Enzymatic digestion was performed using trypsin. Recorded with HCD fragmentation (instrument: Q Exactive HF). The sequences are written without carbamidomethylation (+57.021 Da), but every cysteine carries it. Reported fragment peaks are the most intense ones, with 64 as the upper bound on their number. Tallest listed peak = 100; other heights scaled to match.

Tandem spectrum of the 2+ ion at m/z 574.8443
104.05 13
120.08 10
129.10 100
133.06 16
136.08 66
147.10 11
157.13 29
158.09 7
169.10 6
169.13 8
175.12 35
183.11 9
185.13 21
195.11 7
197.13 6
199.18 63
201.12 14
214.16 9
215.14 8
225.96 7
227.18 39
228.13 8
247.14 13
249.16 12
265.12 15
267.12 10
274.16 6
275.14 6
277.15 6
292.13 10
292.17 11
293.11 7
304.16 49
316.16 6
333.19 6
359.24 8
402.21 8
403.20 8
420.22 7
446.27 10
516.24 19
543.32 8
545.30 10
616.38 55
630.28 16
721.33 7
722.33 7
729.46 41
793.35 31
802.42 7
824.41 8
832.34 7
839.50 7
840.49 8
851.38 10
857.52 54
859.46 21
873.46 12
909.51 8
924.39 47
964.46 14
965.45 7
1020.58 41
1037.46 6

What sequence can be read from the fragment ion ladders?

Since the precursor at m/z 574.8443 has charge 2+, its neutral mass is 1147.674 Da.

y ladder (C-terminus first), start = water + proton (19.018):
y1 175.12: +156.10 = R
y3 333.19: +158.07 = a gap that fits A + S, or G + T (order open)
y4 446.27: +113.08 = L/I
y6 616.38: +170.11 = a gap that fits A + V, or G + L/I (order open)
y7 729.46: +113.08 = L/I
y8 857.52: +128.06 = Q
y9 1020.58: +163.06 = Y
Remainder from the last y ion to MH+: 128.10 = K

b series read N-terminus first; origin at a proton (1.007):
b2 292.17: +291.16 = a gap that fits K + Y (order open)
b3 420.22: +128.05 = Q

These singly charged ions give only part of the sequence: KYQL[gap 170.11]L[gap 158.07]R. Read L as L or I.

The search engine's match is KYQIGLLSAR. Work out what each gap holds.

GL weighs 170.106, for the gap of 170.11.
SA weighs 158.069, for the gap of 158.07.
Peptide mass: 1147.671 Da (calculated).

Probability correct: 0.99
Labelled peaks: {"136.08": "immonium Y", "616.38": "y6", "857.52": "y8", "729.46": "y7", "1020.58": "y9", "175.12": "y1", "292.17": "b2", "446.27": "y4", "840.49": "y8-17", "403.20": "b3-17", "402.21": "b3-18", "420.22": "b3", "158.09": "y1-17", "839.50": "y8-18", "333.19": "y3", "316.16": "y3-17", "274.16": "b2-18", "275.14": "b2-17"}